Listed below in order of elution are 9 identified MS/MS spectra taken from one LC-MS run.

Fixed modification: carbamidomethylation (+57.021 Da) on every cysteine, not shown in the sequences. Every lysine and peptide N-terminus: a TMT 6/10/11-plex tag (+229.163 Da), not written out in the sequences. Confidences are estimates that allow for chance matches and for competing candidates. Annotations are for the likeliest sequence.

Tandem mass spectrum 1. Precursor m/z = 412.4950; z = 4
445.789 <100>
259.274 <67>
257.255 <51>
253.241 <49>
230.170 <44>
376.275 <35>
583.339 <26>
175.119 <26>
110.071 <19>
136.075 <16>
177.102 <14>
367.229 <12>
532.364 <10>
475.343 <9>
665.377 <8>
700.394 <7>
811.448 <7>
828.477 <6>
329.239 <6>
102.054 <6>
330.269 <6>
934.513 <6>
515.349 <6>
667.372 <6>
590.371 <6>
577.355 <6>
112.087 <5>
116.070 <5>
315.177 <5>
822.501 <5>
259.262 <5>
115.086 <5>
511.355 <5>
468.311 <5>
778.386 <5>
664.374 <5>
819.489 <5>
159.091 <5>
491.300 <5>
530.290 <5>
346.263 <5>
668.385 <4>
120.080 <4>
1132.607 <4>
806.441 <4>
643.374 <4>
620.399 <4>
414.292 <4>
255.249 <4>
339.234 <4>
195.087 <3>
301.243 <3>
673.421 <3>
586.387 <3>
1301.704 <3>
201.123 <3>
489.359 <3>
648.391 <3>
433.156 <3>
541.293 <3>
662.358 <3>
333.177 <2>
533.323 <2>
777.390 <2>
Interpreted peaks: 175.119 y1; 819.489 y5; 934.513 y6; 329.239 b1; 828.477 b5; 515.349 y2-NH3; 586.387 y3-NH3; 673.421 y4-NH3; 1301.704 y9-NH3; 468.311 b2-NH3; 583.339 b3-NH3; 811.448 b5-NH3; 301.243 a1; 102.054 immonium E; 112.087 immonium R-NH3; 230.170 whole tag
Best candidate: VRDLDESAKR
Reliability: very likely
PTMs: only the fixed ones
Elemental formula: C64[13C]8H125N19[15N]2O22
Theoretical neutral mass: 1645.9517 Da
Precursor mass error: -0.5 ppm
Intensity explained: 23%
Cleavages seen: 4 of 9
Taxon: Mytilus galloprovincialis

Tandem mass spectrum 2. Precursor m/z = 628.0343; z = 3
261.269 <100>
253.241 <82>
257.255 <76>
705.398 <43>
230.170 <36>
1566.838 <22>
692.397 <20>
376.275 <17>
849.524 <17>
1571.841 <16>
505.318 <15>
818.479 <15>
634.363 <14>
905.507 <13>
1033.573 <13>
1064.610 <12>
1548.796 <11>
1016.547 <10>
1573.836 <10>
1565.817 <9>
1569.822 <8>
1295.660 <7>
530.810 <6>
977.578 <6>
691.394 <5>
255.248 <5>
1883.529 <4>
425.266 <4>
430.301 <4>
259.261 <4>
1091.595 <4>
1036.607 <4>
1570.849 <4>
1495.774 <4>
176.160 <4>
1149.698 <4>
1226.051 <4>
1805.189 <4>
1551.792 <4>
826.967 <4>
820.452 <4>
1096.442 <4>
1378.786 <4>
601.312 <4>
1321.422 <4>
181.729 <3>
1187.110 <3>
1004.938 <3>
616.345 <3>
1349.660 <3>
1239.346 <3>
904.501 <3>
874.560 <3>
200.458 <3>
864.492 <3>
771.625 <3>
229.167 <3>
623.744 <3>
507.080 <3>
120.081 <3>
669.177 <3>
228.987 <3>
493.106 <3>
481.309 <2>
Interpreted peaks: 376.275 y1; 505.318 y2; 634.363 y3; 705.398 y4; 818.479 y5; 905.507 y6; 1033.573 y7; 1295.660 y9; 849.524 b3; 425.266 b3++; 977.578 b4; 1064.610 b5; 616.345 y3-H2O; 1016.547 y7-NH3; 120.081 immonium F; 230.170 whole tag
Best candidate: KFDQSLAEEK
Reliability: near certain
PTMs: only the fixed ones
Elemental formula: C76[13C]12H143N16[15N]3O25
Theoretical neutral mass: 1881.0816 Da
Precursor mass error: -0.3 ppm
Intensity explained: 32%
Cleavages seen: 8 of 9
Taxon: Mytilus galloprovincialis

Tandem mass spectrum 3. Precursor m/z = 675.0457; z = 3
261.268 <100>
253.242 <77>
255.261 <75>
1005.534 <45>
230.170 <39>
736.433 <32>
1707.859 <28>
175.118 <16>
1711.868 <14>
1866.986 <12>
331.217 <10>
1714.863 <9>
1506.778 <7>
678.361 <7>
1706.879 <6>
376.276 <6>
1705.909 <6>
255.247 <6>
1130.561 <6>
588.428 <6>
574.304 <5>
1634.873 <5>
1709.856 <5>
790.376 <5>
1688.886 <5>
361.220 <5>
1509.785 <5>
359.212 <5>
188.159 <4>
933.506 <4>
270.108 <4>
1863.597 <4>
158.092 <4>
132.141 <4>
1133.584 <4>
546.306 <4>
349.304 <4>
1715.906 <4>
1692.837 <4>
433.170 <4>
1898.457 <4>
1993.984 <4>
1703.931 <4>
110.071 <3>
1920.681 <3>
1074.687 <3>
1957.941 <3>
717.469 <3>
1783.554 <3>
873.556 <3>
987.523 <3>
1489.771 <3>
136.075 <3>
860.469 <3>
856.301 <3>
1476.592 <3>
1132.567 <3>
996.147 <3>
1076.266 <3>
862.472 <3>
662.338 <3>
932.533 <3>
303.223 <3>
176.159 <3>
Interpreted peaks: 175.118 y1; 361.220 y3; 736.433 y6; 1005.534 y9; 359.212 b1; 574.304 b3; 158.092 y1-NH3; 987.523 y9-H2O; 331.217 a1; 546.306 a3; 136.075 immonium Y; 230.170 whole tag
Best candidate: ESQSKPGDYVLSVR
Reliability: very likely
PTMs: only the fixed ones
Elemental formula: C83[13C]8H149N21[15N]2O28
Theoretical neutral mass: 2022.1151 Da
Precursor mass error: +0.1 ppm
Intensity explained: 25%
Cleavages seen: 6 of 13
Taxon: Mytilus galloprovincialis

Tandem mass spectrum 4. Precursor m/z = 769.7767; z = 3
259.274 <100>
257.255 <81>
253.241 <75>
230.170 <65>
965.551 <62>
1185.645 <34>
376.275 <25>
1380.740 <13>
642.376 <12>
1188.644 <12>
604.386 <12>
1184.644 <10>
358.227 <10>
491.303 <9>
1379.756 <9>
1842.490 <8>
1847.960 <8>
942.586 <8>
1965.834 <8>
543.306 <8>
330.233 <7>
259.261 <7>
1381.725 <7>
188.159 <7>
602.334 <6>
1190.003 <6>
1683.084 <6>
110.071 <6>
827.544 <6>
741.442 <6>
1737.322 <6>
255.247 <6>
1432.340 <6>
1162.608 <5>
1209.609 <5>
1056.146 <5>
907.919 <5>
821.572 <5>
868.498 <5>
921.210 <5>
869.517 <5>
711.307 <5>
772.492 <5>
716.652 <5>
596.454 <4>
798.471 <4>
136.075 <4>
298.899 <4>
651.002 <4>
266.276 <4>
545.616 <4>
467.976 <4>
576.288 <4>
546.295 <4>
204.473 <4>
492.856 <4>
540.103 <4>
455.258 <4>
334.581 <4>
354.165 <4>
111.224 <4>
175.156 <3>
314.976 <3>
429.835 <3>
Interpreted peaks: 376.275 y1; 491.303 y2; 604.386 y3; 868.498 y5; 965.551 y6; 1209.609 y8; 358.227 b1; 543.306 b3; 642.376 b4; 741.442 b5; 330.233 a1; 602.334 internal-KED; 136.075 immonium Y; 230.170 whole tag
Best candidate: QQGVVKEDPTYIDK
Reliability: near certain
PTMs: only the fixed ones
Elemental formula: C95[13C]12H174N21[15N]3O31
Theoretical neutral mass: 2306.3090 Da
Precursor mass error: -0.3 ppm
Intensity explained: 30%
Cleavages seen: 10 of 13
Taxon: Mytilus galloprovincialis

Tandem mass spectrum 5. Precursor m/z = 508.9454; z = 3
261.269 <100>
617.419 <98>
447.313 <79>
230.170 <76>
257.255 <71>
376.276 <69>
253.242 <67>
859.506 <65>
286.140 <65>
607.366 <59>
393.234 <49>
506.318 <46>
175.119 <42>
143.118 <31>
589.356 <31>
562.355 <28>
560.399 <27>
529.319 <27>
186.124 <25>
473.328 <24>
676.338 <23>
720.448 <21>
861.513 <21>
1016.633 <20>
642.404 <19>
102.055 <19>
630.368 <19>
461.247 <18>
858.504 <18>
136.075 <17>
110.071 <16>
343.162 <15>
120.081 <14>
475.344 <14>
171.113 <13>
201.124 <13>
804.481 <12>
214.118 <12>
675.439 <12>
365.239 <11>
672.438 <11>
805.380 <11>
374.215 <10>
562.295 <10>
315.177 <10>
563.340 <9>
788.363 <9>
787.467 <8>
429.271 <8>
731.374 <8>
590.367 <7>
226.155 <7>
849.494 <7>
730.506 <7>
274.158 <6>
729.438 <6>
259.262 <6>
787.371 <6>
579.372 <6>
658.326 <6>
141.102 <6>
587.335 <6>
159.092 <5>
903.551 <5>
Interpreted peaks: 175.119 y1; 374.215 y3; 461.247 y4; 562.295 y5; 676.338 y6; 805.380 y7; 393.234 b1; 506.318 b2; 607.366 b3; 720.448 b4; 849.494 b5; 658.326 y6-H2O; 787.371 y7-H2O; 589.356 b3-H2O; 365.239 a1; 579.372 a3; 102.055 immonium E; 136.075 immonium Y; 230.170 whole tag
Best candidate: YITLENTSAQR
Reliability: near certain
PTMs: only the fixed ones
Elemental formula: C63[13C]4H110N17[15N]O22
Theoretical neutral mass: 1523.8147 Da
Precursor mass error: -0.2 ppm
Intensity explained: 30%
Cleavages seen: 9 of 10
Taxon: Mytilus galloprovincialis

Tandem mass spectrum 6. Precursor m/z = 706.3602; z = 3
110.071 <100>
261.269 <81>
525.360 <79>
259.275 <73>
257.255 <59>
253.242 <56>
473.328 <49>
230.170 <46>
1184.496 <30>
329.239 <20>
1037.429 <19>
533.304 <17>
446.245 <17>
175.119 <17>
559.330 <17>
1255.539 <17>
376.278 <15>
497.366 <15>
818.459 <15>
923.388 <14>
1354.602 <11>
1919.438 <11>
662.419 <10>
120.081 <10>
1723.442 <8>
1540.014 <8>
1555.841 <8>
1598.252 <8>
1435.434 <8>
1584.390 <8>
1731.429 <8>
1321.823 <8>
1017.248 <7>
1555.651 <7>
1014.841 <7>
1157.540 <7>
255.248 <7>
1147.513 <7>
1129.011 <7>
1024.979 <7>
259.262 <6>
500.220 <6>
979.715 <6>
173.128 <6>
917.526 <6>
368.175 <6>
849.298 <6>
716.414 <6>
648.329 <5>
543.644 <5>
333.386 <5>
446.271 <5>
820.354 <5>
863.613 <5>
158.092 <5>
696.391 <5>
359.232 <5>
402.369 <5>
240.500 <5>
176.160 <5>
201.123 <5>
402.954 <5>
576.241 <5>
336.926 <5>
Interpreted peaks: 175.119 y1; 446.271 y4; 533.304 y5; 648.329 y6; 923.388 y8; 1037.429 y9; 1184.496 y10; 1255.539 y11; 1354.602 y12; 329.239 b1; 525.360 b3; 662.419 b4; 158.092 y1-NH3; 497.366 a3; 110.071 immonium H; 120.081 immonium F; 230.170 whole tag
Best candidate: VPVHTVAFNCDDSATVR
Reliability: near certain
PTMs: only the fixed ones
Elemental formula: C88[13C]4H146N25[15N]O29S
Theoretical neutral mass: 2116.0574 Da
Precursor mass error: +0.6 ppm
Intensity explained: 40%
Cleavages seen: 12 of 16
Taxon: Mytilus galloprovincialis

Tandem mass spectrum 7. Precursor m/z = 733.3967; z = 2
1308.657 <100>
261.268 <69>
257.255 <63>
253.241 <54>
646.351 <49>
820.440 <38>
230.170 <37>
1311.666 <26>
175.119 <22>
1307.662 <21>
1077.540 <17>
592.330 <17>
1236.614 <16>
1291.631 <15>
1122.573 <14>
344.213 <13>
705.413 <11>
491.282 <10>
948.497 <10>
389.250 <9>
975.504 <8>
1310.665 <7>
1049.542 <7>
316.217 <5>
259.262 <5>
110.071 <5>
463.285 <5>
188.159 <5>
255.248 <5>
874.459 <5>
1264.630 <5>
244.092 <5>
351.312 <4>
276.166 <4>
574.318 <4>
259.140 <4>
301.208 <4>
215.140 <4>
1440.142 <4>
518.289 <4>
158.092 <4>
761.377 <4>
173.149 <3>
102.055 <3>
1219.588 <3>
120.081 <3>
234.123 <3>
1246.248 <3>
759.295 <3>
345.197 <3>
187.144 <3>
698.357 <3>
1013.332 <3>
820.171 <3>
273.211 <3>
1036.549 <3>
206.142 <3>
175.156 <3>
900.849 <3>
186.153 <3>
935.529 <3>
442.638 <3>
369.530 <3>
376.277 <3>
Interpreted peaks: 175.119 y1; 276.166 y2; 389.250 y3; 518.289 y4; 646.351 y5; 761.377 y6; 874.459 y7; 975.504 y8; 1122.573 y9; 344.213 b1; 491.282 b2; 592.330 b3; 705.413 b4; 820.440 b5; 948.497 b6; 1077.540 b7; 158.092 y1-NH3; 259.140 y2-NH3; 574.318 b3-H2O; 316.217 a1; 463.285 a2; 1049.542 a7; 102.055 immonium E; 120.081 immonium F; 230.170 whole tag
Best candidate: NFTLDQELTR
Reliability: near certain
PTMs: only the fixed ones
Elemental formula: C61[13C]4H105N16[15N]O21
Theoretical neutral mass: 1464.7775 Da
Precursor mass error: +0.9 ppm
Intensity explained: 39%
Cleavages seen: 9 of 9
Taxon: Mytilus galloprovincialis

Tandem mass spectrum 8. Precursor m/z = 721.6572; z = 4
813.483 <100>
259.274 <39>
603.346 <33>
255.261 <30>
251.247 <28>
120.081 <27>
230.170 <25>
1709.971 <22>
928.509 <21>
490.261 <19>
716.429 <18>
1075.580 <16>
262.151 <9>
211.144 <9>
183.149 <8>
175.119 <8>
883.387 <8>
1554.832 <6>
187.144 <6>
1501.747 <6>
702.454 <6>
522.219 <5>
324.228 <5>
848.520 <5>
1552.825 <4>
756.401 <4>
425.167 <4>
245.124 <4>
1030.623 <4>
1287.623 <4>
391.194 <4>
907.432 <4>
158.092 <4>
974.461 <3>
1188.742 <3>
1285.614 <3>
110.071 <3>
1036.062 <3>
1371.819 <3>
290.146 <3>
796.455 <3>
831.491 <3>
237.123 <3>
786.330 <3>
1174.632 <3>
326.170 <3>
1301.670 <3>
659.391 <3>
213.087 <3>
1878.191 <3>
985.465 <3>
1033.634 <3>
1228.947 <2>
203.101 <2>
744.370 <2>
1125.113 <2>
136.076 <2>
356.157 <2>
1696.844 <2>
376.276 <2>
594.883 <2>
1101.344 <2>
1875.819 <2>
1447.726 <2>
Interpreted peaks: 175.119 y1; 262.151 y2; 391.194 y3; 490.261 y4; 603.346 y5; 716.429 y6; 813.483 y7; 928.509 y8; 1075.580 y9; 1174.632 y10; 1501.747 y13; 702.454 b2; 831.491 b3; 1188.742 b4; 594.883 b4++; 1709.971 b9; 1036.062 b12++; 158.092 y1-NH3; 245.124 y2-NH3; 237.123 y4-NH3++; 796.455 y7-NH3; 183.149 internal-PL-CO; 211.144 internal-PL; 213.087 internal-PD; 324.228 internal-PLL; 326.170 internal-DPL; 425.167 internal-PPDD; 522.219 internal-PPPDD; 120.081 immonium F; 230.170 whole tag
Best candidate: KDEKPPPDDVFDPLLVESR
Reliability: near certain
PTMs: only the fixed ones
Elemental formula: C122[13C]12H214N27[15N]3O39
Theoretical neutral mass: 2882.5998 Da
Precursor mass error: -0.0 ppm
Intensity explained: 65%
Cleavages seen: 14 of 18
Taxon: Mytilus galloprovincialis

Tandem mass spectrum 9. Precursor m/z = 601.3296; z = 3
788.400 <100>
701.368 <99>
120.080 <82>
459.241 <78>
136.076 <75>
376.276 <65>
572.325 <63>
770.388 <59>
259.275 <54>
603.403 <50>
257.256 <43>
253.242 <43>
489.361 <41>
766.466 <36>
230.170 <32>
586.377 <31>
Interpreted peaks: 376.276 y1; 489.361 y2; 603.403 y3; 766.466 y4; 459.241 b2; 572.325 b3; 701.368 b4; 788.400 b5; 586.377 y3-NH3; 770.388 b5-H2O; 120.080 immonium F; 136.076 immonium Y; 230.170 whole tag
Best candidate: NDLESFTYNLK
Reliability: near certain
PTMs: only the fixed ones
Elemental formula: C76[13C]8H130N16[15N]2O25
Theoretical neutral mass: 1800.9664 Da
Precursor mass error: +0.3 ppm
Intensity explained: 85%
Cleavages seen: 8 of 10
Taxon: Mytilus galloprovincialis

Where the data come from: The sample derives from Mytilus galloprovincialis. Recorded for this sample: run type: fraction series; material: gills; mixed conditions: control, solvent control (acetone) and TDCPP 10 µg/L at 7 and 28 days; extract: high pH reversed-phase peptide fraction; fraction: fraction 4. Protease used: trypsin. Mass spectrometer: LTQ Orbitrap Elite.